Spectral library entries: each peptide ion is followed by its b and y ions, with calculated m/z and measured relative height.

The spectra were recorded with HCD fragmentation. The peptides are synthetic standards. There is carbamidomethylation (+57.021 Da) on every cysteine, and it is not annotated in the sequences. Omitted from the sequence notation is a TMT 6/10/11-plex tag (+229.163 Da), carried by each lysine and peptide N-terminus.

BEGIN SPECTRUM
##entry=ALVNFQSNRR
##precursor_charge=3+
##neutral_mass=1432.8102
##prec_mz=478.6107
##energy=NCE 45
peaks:
175.119 | 0.480 "y1+"
223.135 | 0.020 "y3++"
301.207 | 0.780 "b1+"
330.680 | 0.010 "y5++"
331.220 | 0.010 "y2+"
404.215 | 0.020 "y6++"
414.291 | 1.000 "b2+"
461.236 | 0.020 "y7++"
510.770 | 0.020 "y8++"
513.360 | 0.350 "b3+"
532.295 | 0.030 "y4+"
567.312 | 0.020 "y9++"
627.403 | 0.260 "b4+"
660.354 | 0.010 "y5+"
774.471 | 0.020 "b5+"
807.422 | 0.020 "y6+"
END SPECTRUM

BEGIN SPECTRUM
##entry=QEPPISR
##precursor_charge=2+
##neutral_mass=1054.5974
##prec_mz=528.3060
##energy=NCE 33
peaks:
175.119 | 0.390 "y1+"
262.151 | 0.020 "y2+"
358.229 | 0.220 "b1+"
472.288 | 0.030 "y4+"
487.271 | 1.000 "b2+"
569.341 | 0.920 "y5+"
584.324 | 0.180 "b3+"
698.383 | 0.110 "y6+"
794.461 | 0.230 "b5+"
881.493 | 0.140 "b6+"
END SPECTRUM

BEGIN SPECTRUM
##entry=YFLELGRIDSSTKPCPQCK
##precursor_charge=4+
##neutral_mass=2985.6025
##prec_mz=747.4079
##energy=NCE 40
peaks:
376.276 | 0.910 "y1+"
381.212 | 0.090 "y4++"
393.234 | 0.300 "b1+"
536.306 | 0.400 "y2+"
540.302 | 0.270 "b2+"
554.821 | 0.180 "b7++"
653.386 | 0.300 "b3+"
657.043 | 0.130 "b13+++"
664.365 | 0.170 "y3+"
668.877 | 0.500 "b9++"
688.383 | 0.130 "y7++"
712.393 | 0.120 "b10++"
735.734 | 0.170 "y15+++"
738.907 | 0.140 "y8++"
742.738 | 0.130 "b15+++"
761.418 | 1.000 "y4+"
782.429 | 0.650 "b4+"
806.433 | 0.060 "b12++"
817.775 | 0.060 "b17+++"
825.939 | 0.270 "y10++"
865.466 | 0.130 "y18+++"
883.453 | 0.170 "y11++"
895.513 | 0.170 "b5+"
921.448 | 0.160 "y5+"
939.995 | 0.070 "y12++"
952.534 | 0.140 "b6+"
985.062 | 0.080 "b13++"
1018.501 | 0.660 "y6+"
END SPECTRUM

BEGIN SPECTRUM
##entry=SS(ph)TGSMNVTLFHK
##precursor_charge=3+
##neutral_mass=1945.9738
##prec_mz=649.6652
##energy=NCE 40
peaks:
257.171 | 0.460 "y2++"
317.202 | 0.070 "b1+"
330.705 | 0.120 "y3++"
376.276 | 1.000 "y1+"
387.247 | 0.020 "y4++"
437.771 | 0.030 "y5++"
484.201 | 0.020 "b2+"
513.335 | 0.610 "y2+"
642.270 | 0.050 "b4+"
660.403 | 0.340 "y3+"
729.302 | 0.080 "b5+"
773.487 | 0.120 "y4+"
860.342 | 0.040 "b6+"
874.535 | 0.110 "y5+"
973.603 | 0.010 "y6+"
974.385 | 0.160 "b7+"
END SPECTRUM

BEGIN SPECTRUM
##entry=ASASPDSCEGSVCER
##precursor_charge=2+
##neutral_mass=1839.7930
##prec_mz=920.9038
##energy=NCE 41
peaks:
175.119 | 0.700 "y1+"
301.207 | 0.650 "b1+"
304.162 | 0.140 "y2+"
388.239 | 0.790 "b2+"
459.276 | 0.670 "b3+"
464.192 | 0.150 "y3+"
546.308 | 0.810 "b4+"
563.261 | 0.090 "y4+"
650.293 | 0.070 "y5+"
707.314 | 0.580 "y6+"
758.388 | 0.530 "b6+"
836.357 | 0.110 "y7+"
845.420 | 0.170 "b7+"
996.387 | 0.100 "y8+"
1005.451 | 0.100 "b8+"
1083.419 | 1.000 "y9+"
1134.494 | 0.070 "b9+"
1191.515 | 0.060 "b10+"
1198.446 | 0.070 "y10+"
1295.499 | 0.280 "y11+"
1377.615 | 0.010 "b12+"
1382.531 | 0.100 "y12+"
1453.568 | 0.080 "y13+"
1537.646 | 0.010 "b13+"
1540.600 | 0.110 "y14+"
END SPECTRUM

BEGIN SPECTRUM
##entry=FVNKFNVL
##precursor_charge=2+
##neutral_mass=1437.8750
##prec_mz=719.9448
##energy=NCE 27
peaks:
231.170 | 0.020 "y2+"
377.239 | 0.150 "b1+"
474.308 | 0.110 "b4++"
476.307 | 0.090 "b2+"
547.842 | 0.160 "b5++"
590.350 | 0.030 "b3+"
604.863 | 0.490 "b6++"
654.397 | 1.000 "b7++"
849.540 | 0.020 "y5+"
963.582 | 0.050 "y6+"
1062.651 | 0.040 "y7+"
END SPECTRUM

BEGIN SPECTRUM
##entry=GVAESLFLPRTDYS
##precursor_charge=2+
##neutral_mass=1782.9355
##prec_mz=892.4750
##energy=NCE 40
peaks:
269.113 | 0.110 "y2+"
287.192 | 1.000 "b1+"
386.260 | 0.680 "b2+"
457.297 | 0.450 "b3+"
586.340 | 0.620 "b4+"
641.289 | 0.030 "y5+"
650.385 | 0.080 "b10++"
673.372 | 1.000 "b5+"
700.909 | 0.030 "b11++"
738.342 | 0.320 "y6+"
786.456 | 0.920 "b6+"
851.426 | 0.100 "y7+"
933.524 | 0.630 "b7+"
998.494 | 0.070 "y8+"
1046.608 | 0.150 "b8+"
1111.578 | 0.060 "y9+"
1198.610 | 0.150 "y10+"
1327.653 | 0.040 "y11+"
1398.690 | 0.090 "y12+"
END SPECTRUM

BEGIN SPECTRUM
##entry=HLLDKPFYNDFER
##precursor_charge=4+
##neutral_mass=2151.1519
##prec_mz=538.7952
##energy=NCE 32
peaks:
175.119 | 0.090 "y1+"
184.118 | 0.030 "b1++"
240.660 | 0.060 "b2++"
297.202 | 0.040 "b3++"
304.162 | 0.040 "y2+"
354.716 | 0.240 "b4++"
355.899 | 0.440 "b5+++"
367.229 | 0.370 "b1+"
388.250 | 0.220 "b6+++"
437.273 | 0.070 "b7+++"
451.230 | 0.180 "y3+"
480.313 | 0.260 "b2+"
533.345 | 1.000 "b5++"
544.246 | 0.090 "y8++"
566.257 | 0.170 "y4+"
581.871 | 0.020 "b6++"
593.397 | 0.020 "b3+"
655.405 | 0.290 "b7++"
680.300 | 0.350 "y5+"
708.424 | 0.150 "b4+"
722.875 | 0.120 "y9++"
736.937 | 0.040 "b8++"
780.388 | 0.160 "y10++"
836.930 | 0.050 "y11++"
843.363 | 0.260 "y6+"
851.472 | 0.020 "b10++"
990.432 | 0.130 "y7+"
1087.484 | 0.110 "y8+"
END SPECTRUM

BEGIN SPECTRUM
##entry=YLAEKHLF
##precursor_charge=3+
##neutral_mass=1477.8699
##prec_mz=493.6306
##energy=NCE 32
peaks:
166.086 | 0.020 "y1+"
279.170 | 0.050 "y2+"
393.234 | 0.030 "b1+"
416.229 | 0.020 "y3+"
506.318 | 0.050 "b2+"
532.331 | 1.000 "b5++"
577.355 | 0.070 "b3+"
600.861 | 0.530 "b6++"
706.397 | 0.070 "b4+"
END SPECTRUM